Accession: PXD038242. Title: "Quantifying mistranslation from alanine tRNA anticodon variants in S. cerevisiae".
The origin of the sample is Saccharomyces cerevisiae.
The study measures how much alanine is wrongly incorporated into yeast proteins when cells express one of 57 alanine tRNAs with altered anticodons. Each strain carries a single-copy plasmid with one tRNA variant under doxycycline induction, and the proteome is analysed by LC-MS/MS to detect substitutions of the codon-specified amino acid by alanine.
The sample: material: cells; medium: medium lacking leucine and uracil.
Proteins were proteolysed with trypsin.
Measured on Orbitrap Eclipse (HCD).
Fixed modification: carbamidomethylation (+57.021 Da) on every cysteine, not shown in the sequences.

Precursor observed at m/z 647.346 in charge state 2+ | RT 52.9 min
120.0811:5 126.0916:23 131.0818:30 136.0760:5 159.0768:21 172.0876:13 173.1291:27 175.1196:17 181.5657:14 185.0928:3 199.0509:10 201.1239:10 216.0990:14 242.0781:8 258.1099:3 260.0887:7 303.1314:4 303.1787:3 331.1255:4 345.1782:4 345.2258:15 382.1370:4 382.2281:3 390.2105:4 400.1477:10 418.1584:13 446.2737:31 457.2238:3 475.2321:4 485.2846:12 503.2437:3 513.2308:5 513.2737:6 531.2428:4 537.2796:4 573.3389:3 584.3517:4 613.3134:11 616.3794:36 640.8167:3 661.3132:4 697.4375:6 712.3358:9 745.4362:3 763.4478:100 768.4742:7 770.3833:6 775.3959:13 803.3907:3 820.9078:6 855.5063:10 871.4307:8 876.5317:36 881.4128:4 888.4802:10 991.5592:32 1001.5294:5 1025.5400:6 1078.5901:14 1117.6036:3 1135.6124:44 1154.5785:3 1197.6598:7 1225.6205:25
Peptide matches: {"SAGSDIFK(+42.01)TGLR": "confident, 99%"}
Intensity explained: 64% | Taxon: Saccharomyces cerevisiae | Order taken from the database: S1-A2, G10-L11
Fragment ions: 120.0811 = immonium F | 126.0916 = immonium K(ac)-17 | 131.0818 = a2 | 159.0768 = b2 | 175.1196 = y1 | 216.0990 = b3 | 242.0781 = int. GSD-18 | 260.0887 = int. GSD | 303.1314 = b4 | 331.1255 = int. AGSD | 345.2258 = y3 | 382.2281 = y6^2 | 400.1477 = b5-18 | 418.1584 = b5 | 446.2737 = y4 | 475.2321 = b9^2 | 503.2437 = a6 | 513.2308 = b6-18 | 531.2428 = b6 | 616.3794 = y5 | 745.4362 = y6-18 | 763.4478 = y6 | 876.5317 = y7 | 991.5592 = y8 | 1078.5901 = y9 | 1117.6036 = y10-18 | 1135.6124 = y10